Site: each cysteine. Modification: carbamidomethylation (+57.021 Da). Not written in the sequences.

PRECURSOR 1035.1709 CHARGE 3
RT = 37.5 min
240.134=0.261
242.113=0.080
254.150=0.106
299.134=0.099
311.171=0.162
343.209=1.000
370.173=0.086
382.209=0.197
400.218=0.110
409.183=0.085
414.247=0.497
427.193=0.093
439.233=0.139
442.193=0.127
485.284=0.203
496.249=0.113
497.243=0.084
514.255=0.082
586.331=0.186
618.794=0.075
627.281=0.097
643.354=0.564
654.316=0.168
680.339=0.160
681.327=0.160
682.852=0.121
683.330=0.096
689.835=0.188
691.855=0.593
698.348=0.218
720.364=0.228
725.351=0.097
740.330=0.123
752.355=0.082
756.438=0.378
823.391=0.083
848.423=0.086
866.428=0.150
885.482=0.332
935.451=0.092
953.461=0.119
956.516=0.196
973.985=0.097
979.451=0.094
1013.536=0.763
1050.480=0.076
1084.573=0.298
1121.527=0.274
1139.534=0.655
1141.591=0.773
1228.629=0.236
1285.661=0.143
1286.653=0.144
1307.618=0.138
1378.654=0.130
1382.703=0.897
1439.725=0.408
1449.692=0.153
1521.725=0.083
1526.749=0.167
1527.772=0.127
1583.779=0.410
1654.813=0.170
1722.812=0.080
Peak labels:
343.209 → y3
414.247 → y4
485.284 → y5
586.331 → y6
643.354 → y7
756.438 → y8
885.482 → y9
956.516 → y10
1013.536 → y11
1084.573 → y12
1141.591 → y13
1228.629 → y14
1285.661 → y15
1382.703 → y16
691.855 → y16^2
1439.725 → y17
720.364 → y17^2
1526.749 → y18
1583.779 → y19
1654.813 → y20
400.218 → b5
514.255 → b7
698.348 → b9
866.428 → b11
953.461 → b12
1139.534 → b14
1307.618 → b16
1378.654 → b17
1449.692 → b18
682.852 → y16-H2O^2
973.985 → y24-H2O^2
254.150 → b3-H2O
311.171 → b4-H2O
382.209 → b5-H2O
439.233 → b6-H2O
496.249 → b7-H2O
680.339 → b9-H2O
848.423 → b11-H2O
935.451 → b12-H2O
1121.527 → b14-H2O
240.134 → int. PAA
242.113 → int. GPS
299.134 → int. GGPS
370.173 → int. PGSGA
427.193 → int. PGSGAG
442.193 → int. PASGE
Candidate: ATVGAGGPSPASGEPAAAAGSGPGSGAGAELGTAAPAR
Probability: 0.99
Other candidates: n/a
Modifications: none
Chemical formula: C128H207N41O49
Theoretical neutral mass: 3102.4966 Da
Mass error: -1.9 ppm
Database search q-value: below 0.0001
Protein's organism: Frankia alni
Measured neutral mass: 3102.491 Da
Order not shown by the fragments: A1-A5, P8-S9, P10-A11, G13-E14, P15-A16, P36-R38

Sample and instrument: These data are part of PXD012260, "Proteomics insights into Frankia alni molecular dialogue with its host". The material is from Frankia alni ACN14a. Proteins briefly run into SDS-PAGE, excised as a single band, trypsin-digested; peptides analysed by nanoLC-MS/MS on a Q Exactive HF. Recorded for this sample: strain: ACN14a. Peptides were generated by digestion with trypsin.